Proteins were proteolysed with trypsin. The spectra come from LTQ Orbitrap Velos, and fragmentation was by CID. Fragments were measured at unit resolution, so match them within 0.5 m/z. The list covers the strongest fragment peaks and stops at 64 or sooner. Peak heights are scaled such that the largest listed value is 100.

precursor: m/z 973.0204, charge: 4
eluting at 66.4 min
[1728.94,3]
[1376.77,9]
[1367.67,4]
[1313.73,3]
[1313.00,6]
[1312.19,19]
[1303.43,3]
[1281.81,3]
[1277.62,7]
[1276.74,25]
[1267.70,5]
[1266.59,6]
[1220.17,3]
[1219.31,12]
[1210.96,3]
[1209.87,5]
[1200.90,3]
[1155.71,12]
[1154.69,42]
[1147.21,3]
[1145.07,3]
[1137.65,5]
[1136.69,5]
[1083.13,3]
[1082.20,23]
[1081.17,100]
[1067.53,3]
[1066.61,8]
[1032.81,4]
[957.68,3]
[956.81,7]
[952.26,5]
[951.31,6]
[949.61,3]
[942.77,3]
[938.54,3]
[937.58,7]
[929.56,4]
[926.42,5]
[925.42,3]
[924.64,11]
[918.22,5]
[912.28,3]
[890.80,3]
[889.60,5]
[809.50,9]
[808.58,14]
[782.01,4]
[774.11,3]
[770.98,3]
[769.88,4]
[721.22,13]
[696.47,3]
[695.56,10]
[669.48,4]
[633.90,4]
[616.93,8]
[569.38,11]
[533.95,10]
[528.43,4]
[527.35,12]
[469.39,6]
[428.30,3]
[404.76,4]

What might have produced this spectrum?
- [+229.1629]-VVVPAIEEAEADEFPTDGEVTAQEEDRK[+229.1629]K[+229.1629], 99%

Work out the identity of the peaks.
428.30 is b2, 527.35 is b3, 528.43 is b3+i, 533.95 is b8^2, 569.38 is b9^2, 695.56 is b5, 696.47 is b5+i, 721.22 is y15^3, 782.01 is y9^2, 808.58 is b6, 809.50 is b6+i, 889.60 is y3, 890.80 is y3+i, 924.64 is y12^2, 937.58 is b7, 938.54 is b7+i, 1066.61 is b8, 1067.53 is b8+i, 1081.17 is y15^2, 1154.69 is y16^2, 1219.31 is y17^2, 1266.59 is b10, 1276.74 is y18^2, 1312.19 is y19^2, 1367.67 is y20-H2O^2, 1376.77 is y20^2, 1728.94 is b14